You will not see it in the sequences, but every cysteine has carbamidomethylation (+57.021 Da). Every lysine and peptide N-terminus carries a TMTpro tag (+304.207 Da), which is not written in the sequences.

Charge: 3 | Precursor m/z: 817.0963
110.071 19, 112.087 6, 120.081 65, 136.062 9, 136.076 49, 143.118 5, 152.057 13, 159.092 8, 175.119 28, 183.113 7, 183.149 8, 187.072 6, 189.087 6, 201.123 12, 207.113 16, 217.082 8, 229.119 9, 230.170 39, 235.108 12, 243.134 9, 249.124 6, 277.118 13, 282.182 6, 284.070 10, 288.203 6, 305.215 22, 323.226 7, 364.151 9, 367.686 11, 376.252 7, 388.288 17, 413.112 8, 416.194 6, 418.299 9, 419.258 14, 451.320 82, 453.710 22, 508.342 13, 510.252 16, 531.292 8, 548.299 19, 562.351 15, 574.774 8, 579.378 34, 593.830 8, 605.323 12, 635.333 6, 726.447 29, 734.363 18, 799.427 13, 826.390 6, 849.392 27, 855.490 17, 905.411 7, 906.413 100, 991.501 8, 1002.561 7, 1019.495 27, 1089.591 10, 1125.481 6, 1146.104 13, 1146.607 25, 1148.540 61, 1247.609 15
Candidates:
- NEGEDGLEVLSFEFQK (confidence 0.99)
Molecular formula: C97[13C]14H171N21[15N]4O36 | Error: +0.0 ppm | Share of listed intensity explained: 61% | From protein: Endoplasmic reticulum transmembrane helix translocase (ATP13A1, Q9HD20) | Protein positions: 161-176 | Taxon: Homo sapiens | Observed mass: 2448.267 Da | Residues the ladder does not order: none
Annotated peaks:
120.081: F immonium
183.113: internal LS-H2O
187.072: internal EG
201.123: internal LS
207.113: internal SF-CO
229.119: internal EV
235.108: internal SF
243.134: internal LE
249.124: internal FE-CO
277.118: internal FE
305.215: tag ion
364.151: internal SFE
419.258: b1
451.320: y1
548.299: b2
562.351: y2-NH3
579.378: y2
605.323: b3
726.447: y3
734.363: b4
849.392: b5
855.490: y4
906.413: b6
991.501: a7
1002.561: y5
1019.495: b7
1089.591: y6
1148.540: b8
1247.609: b9

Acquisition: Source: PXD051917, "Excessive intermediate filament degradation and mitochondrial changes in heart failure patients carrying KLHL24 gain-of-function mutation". Biological source: Homo sapiens. Enzymatic digestion was performed using trypsin. Peptides were fragmented with HCD and the spectra were recorded on Orbitrap Exploris 480.